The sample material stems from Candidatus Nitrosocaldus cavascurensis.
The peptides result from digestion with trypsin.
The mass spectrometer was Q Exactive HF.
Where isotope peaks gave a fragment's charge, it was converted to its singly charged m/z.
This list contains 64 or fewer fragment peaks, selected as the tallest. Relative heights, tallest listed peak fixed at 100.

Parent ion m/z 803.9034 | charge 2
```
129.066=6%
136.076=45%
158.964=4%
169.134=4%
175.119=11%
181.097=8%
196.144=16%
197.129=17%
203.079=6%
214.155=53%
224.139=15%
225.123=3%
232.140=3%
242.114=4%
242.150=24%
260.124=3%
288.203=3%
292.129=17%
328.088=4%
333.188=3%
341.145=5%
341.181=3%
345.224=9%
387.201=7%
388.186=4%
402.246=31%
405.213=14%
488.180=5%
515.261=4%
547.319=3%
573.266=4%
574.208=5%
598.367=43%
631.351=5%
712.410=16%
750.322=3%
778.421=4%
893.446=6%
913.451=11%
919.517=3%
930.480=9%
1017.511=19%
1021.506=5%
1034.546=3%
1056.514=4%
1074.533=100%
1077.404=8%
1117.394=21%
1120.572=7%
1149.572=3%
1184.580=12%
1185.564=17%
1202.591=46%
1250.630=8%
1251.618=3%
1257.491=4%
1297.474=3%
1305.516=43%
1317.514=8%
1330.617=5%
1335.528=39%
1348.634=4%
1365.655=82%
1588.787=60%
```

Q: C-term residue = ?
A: R = arginine.

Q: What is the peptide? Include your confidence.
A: QIYQGSW(+31.99)NPVGGLR (0.90)

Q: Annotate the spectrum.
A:
136.076 → imm(Y)
169.134 → internal PV-CO
175.119 → y(1)
197.129 → internal PV
214.155 → a(2)
224.139 → b(2)-H2O
225.123 → b(2)-NH3
242.150 → b(2)
288.203 → y(2)
292.129 → internal YQ
345.224 → y(3)
387.201 → b(3)-H2O
388.186 → b(3)-NH3
402.246 → y(4)
405.213 → b(3)
515.261 → b(4)-H2O
573.266 → b(5)-NH3
598.367 → y(6)
712.410 → y(7)
913.451 → y(8)-NH3
930.480 → y(8)
1017.511 → y(9)
1056.514 → y(10)-H2O
1074.533 → y(10)
1184.580 → y(11)-H2O
1185.564 → y(11)-NH3
1202.591 → y(11)
1348.634 → y(12)-NH3
1365.655 → y(12)

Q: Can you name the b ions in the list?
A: b2 and b3.

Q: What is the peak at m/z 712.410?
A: m/z 712.410 represents y(7), namely the last 7 residues (NPVGGLR), charge 1+.